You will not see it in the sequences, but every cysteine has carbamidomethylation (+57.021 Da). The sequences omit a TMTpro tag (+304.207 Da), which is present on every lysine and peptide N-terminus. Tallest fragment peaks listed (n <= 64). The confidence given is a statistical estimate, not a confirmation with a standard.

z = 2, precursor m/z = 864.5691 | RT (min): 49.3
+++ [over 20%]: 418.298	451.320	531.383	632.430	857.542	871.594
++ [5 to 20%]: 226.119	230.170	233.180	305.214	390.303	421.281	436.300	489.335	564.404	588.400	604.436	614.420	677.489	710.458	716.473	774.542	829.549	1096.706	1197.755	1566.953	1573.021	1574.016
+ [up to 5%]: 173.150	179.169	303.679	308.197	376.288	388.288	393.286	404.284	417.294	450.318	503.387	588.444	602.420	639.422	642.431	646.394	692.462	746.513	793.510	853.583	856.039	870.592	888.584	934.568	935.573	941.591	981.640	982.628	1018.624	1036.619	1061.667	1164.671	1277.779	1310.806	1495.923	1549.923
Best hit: LLTPQPPLLK
Confidence: almost certain
Next best: none in contention
Elemental formula: C70[13C]14H144N14[15N]4O19 | Precursor mass error: +1.7 ppm | Bond coverage: 8 of 9 | Residues whose order the peaks leave open: P4-Q5
Marked peaks: 226.119: int(PQ), 305.214: whole tag, 308.197: int(PPL), 390.303: a1, 418.298: b1, 421.281: int(PPLL), 436.300: y5²⁺, 451.320: y1, 503.387: a2, 531.383: b2, 564.404: y2, 604.436: a3, 614.420: b3-H2O, 632.430: b3, 646.394: int(PQPPLL), 677.489: y3, 774.542: y4, 829.549: a5, 857.542: b5, 871.594: y5, 982.628: y6-NH3, 1096.706: y7, 1197.755: y8

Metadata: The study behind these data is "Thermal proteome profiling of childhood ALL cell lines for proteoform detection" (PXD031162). The origin of the sample is Homo sapiens. Sample details: material: cells; health: childhood B cell precursor acute lymphoblastic leukemia; extract: soluble protein after heat treatment; fraction: 56. The digest was prepared with trypsin. The instrument in this experiment was Q Exactive HF; ions were fragmented by HCD.